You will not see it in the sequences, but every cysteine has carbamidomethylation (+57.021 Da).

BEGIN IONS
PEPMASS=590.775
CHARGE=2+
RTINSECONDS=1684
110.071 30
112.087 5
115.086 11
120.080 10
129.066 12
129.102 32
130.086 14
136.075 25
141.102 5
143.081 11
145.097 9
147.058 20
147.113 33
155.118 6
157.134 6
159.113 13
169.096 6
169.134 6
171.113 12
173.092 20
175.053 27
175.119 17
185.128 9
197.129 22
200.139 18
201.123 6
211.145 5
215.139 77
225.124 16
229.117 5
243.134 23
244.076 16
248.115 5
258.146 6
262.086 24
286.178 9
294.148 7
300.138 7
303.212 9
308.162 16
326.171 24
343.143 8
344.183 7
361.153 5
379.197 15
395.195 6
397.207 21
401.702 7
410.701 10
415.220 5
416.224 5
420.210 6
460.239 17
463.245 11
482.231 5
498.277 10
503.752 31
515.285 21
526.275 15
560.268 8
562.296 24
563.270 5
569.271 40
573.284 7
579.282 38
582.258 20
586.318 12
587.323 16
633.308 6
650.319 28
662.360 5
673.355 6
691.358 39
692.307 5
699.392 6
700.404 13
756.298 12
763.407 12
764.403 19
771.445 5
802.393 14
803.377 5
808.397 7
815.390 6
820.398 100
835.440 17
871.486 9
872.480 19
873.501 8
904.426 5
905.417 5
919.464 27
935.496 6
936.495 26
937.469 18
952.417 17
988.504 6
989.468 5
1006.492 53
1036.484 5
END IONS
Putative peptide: [Carbamyl]-MSVEEVCRK, very likely
Monoisotopic mass: 1179.5376 Da
Explained intensity: 35%
Cleavages seen: 7 of 8
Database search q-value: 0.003
Measured neutral mass: 1179.535 Da
Residues whose order the peaks leave open: E5-V6
Matched peaks:
| m/z | ion |
|---|---|
| 112.087 | immonium R-NH3 |
| 129.102 | y1-H2O |
| 130.086 | y1-NH3 |
| 147.058 | a1 |
| 147.113 | y1 |
| 175.053 | b1 |
| 244.076 | b2-H2O |
| 262.086 | b2 |
| 303.212 | y2 |
| 343.143 | b3-H2O |
| 361.153 | b3 |
| 401.702 | y6-H2O^2 |
| 410.701 | y6^2 |
| 460.239 | y7^2 |
| 463.245 | y3 |
| 503.752 | y8^2 |
| 582.258 | prec-NH3^2 |
| 691.358 | y5 |
| 802.393 | y6-H2O |
| 803.377 | y6-NH3 |
| 820.398 | y6 |
| 919.464 | y7 |
| 989.468 | y8-NH3 |
| 1006.492 | y8 |

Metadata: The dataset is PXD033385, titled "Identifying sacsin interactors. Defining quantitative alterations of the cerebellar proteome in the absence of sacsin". The study's record names Homo sapiens and Mus musculus. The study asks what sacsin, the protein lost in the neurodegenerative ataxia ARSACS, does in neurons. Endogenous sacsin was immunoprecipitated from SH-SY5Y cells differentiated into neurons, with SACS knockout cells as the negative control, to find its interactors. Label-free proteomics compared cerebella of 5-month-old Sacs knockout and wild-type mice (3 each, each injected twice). Sample details: strain: C57BL/6; material: cerebellum; genotype: Sacs knockout; extract: whole tissue lysate (8 M urea); method: Orbitrap Exploris 480. Protein digestion was performed with trypsin. Fragmentation technique: HCD.